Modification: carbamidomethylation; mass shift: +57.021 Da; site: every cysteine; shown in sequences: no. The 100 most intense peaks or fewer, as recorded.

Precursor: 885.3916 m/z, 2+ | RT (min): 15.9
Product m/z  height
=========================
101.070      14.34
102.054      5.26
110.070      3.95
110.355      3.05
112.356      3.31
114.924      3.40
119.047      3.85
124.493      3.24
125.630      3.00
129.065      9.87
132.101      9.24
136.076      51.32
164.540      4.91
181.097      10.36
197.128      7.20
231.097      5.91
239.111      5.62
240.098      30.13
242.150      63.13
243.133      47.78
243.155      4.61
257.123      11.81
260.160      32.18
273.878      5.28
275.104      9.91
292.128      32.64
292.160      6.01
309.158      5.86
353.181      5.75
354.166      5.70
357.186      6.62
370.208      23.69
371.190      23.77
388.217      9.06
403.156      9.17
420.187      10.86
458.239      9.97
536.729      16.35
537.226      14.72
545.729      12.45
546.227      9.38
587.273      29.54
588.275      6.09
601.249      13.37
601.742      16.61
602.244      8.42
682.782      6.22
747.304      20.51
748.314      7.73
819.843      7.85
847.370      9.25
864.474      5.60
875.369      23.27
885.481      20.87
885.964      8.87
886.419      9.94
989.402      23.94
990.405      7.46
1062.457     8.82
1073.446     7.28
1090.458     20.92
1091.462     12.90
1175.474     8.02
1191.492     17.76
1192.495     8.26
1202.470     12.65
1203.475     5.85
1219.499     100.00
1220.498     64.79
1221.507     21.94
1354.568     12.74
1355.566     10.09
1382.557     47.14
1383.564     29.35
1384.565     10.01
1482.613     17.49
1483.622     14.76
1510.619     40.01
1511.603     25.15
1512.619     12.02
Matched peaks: y1 (132.101) | y2 (260.160) | y3 (388.217) | b3 (357.186) | b4 (458.239) | b5 (587.273) | b6 (747.304) | b7 (875.369) | b8 (989.402) | b9 (1090.458) | b9(2+) (545.729) | b10 (1219.499) | b11 (1382.557) | b12 (1510.619) | b13(2+) (819.843) | y2-H2O (242.150) | y2-NH3 (243.133) | y3-H2O (370.208) | y3-NH3 (371.190) | b9-NH3 (1073.446) | b9-H2O(2+) (536.729) | b10-NH3 (1202.470) | b10-H2O(2+) (601.249) | b10-NH3(2+) (601.742) | b11-H2O(2+) (682.782) | a7 (847.370) | a9 (1062.457) | a11 (1354.568) | a12 (1482.613) | internal ET (231.097) | internal QQ (257.123) | internal YQ (292.128) | internal YQQ (420.187) | imm. Q (101.070) | imm. E (102.054) | imm. Y (136.076) | y2-H2O 13C (243.155) | b9-H2O(2+) 13C (537.226) | b9(2+) 13C (546.227) | b5 13C (588.275) | b10-NH3(2+) 13C (602.244) | b6 13C (748.314) | b8 13C (990.405) | b9 13C (1091.462) | b10-NH3 13C (1203.475) | b10 13C (1220.498) | b10 13C2 (1221.507) | a11 13C (1355.566) | b11 13C (1383.564) | b11 13C2 (1384.565) | a12 13C (1483.622)
Peptide matches:
1) RAETECQNTEYQQL, probability 99%
Modified residues: only the fixed ones
Molecular formula: C71H112N22O29S
Theoretical neutral mass: 1768.7686 Da
Precursor mass error: +0.0 ppm
Intensity explained: 80%
Bond coverage: 11 of 13
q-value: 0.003
Protein match: Keratin, type I cytoskeletal 10 (KRT10, P13645)
Protein positions: 422-435
Taxon: Homo sapiens
Measured neutral mass: 1768.769 Da
Order not shown by the fragments: R1-E3

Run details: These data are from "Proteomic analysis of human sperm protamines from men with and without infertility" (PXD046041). Derived from Homo sapiens. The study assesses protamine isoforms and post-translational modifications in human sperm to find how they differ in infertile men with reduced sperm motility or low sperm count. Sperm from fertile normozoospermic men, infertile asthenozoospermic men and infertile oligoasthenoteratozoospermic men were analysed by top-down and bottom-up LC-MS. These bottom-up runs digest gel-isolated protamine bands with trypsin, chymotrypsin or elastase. Conditions of this sample: material: sperm; extract: acid-extracted protamines, gel bands of protamine 1 and 2. Proteins were subjected to digestion with chymotrypsin. The peptides were measured on Orbitrap Fusion Lumos.